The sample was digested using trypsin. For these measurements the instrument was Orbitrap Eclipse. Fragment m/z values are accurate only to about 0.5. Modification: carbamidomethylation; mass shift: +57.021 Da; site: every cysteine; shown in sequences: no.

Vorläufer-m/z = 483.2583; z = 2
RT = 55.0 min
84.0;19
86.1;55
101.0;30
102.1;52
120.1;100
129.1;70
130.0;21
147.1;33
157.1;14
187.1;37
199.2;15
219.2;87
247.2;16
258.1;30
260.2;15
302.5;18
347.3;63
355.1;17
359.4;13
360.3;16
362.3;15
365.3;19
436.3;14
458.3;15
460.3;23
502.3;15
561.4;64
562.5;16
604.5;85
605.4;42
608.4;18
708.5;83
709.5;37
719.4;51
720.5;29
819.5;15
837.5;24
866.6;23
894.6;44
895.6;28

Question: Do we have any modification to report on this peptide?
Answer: No modifications to list.

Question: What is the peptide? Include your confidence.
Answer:
  VFDPAAFAK, very strong

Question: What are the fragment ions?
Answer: 120.1 [immonium F], 129.1 [y1-H2O], 147.1 [y1], 219.2 [a2], 247.2 [b2], 347.3 [y3-H2O], 360.3 [y7++], 362.3 [b3], 365.3 [y3], 436.3 [y4], 502.3 [a5], 604.5 [y6], 605.4 [y6 M+1], 719.4 [y7], 720.5 [y7 M+1], 819.5 [b8], 866.6 [y8]

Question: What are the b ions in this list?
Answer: b2, b3 and b8.